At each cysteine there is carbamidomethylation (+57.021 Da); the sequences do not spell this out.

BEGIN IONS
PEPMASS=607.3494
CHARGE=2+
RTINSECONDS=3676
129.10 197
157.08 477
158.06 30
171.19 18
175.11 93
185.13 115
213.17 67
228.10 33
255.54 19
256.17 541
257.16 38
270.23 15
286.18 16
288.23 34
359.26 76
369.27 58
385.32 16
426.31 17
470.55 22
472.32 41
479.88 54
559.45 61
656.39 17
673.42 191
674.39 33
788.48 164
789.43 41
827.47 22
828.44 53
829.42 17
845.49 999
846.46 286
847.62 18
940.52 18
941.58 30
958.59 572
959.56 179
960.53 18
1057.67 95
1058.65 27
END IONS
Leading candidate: [Carbamyl]-LVLGDNSLAIR (good, 85%); else something unlisted (speculative, 15%)
Mods: carbamylation on the N-terminus; Molecular formula: C52H92N16O17; Monoisotopic mass: 1212.6826 Da; Explained intensity: 91%; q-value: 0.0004; Source protein: Aspartate aminotransferase, cytoplasmic (Got1, P05201); Taxon: Mus musculus
Peak labels: 175.11 is y1+, 288.23 is y2+, 359.26 is y3+, 472.32 is y4+, 559.45 is y5+, 673.42 is y6+, 788.48 is y7+, 845.49 is y8+, 958.59 is y9+, 479.88 is y9++, 1057.67 is y10+, 157.08 is b1+, 256.17 is b2+, 369.27 is b3+, 426.31 is b4+, 270.23 is y2-H2O+, 828.44 is y8-NH3+, 940.52 is y9-H2O+, 941.58 is y9-NH3+, 129.10 is a1+, 228.10 is a2+, 674.39 is y6+ M+1, 789.43 is y7+ M+1, 829.42 is y8-NH3+ M+1, 846.46 is y8+ M+1, 959.56 is y9+ M+1, 1058.65 is y10+ M+1

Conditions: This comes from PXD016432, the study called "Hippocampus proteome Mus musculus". Sample organism: Mus musculus. The protease here was trypsin. Spectra from Orbitrap Fusion ETD, fragmentation method HCD. Fragment m/z values are accurate only to about 0.5.